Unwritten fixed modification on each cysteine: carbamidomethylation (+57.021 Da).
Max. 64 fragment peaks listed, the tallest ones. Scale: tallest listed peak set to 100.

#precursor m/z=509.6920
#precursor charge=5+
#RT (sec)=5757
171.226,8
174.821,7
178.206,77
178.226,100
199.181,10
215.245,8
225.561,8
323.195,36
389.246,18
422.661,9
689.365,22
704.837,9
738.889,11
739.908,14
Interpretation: LIPFLEK(+114.04)LVELNEDVRPHIR (confidence 0.60)
Precursor neutral mass: 2543.424 Da
Fragment annotation: 389.246 y6^2, 689.365 y11^2, 738.889 y12^2, 199.181 a2

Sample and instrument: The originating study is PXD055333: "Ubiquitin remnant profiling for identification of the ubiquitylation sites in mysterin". Sample origin: Homo sapiens. Recorded for this sample: strain: HEK293T; material: cells; genotype: mysterin RING finger mutant (H4014N) overexpression; extract: K-ε-GG ubiquitin remnant peptide enrichment. Peptides were produced with trypsin as the protease. Tandem mass spectra were obtained on Orbitrap Fusion Lumos by means of HCD fragmentation.